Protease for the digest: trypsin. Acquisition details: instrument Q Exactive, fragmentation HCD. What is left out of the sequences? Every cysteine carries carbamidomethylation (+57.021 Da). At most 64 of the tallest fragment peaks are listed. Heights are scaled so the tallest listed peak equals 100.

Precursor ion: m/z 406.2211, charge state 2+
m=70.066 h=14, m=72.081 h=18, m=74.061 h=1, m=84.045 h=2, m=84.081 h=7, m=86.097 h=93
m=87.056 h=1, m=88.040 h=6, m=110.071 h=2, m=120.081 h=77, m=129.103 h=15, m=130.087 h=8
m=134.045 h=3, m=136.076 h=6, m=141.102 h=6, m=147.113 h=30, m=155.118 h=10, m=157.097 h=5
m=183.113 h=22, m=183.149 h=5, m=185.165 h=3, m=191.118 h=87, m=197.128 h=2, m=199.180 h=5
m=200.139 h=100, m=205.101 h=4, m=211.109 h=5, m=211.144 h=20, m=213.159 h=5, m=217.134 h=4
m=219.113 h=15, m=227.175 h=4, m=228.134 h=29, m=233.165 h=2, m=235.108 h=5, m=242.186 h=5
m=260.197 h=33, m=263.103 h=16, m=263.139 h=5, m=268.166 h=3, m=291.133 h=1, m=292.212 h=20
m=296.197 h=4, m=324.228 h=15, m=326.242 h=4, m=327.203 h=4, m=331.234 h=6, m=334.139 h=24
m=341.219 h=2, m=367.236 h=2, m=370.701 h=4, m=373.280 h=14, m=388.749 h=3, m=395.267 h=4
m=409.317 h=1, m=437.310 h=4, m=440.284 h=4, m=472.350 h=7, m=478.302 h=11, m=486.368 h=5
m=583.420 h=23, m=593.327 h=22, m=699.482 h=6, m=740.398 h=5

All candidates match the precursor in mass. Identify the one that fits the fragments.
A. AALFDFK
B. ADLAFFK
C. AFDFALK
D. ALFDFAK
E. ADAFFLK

Candidate C, AFDFALK.

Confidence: 99%
Explained peaks: 84.08 K-NH3 immonium | 86.10 L/I immonium | 88.04 D immonium | 120.08 F immonium | 129.10 y1-H2O | 130.09 y1-NH3 | 147.11 y1 | 191.12 a2 | 219.11 b2 | 235.11 internal FD-CO | 242.19 y2-H2O | 260.20 y2 | 263.10 internal FD | 331.23 y3 | 334.14 b3 | 370.70 y6 2+ | 478.30 y4 | 593.33 y5 | 740.40 y6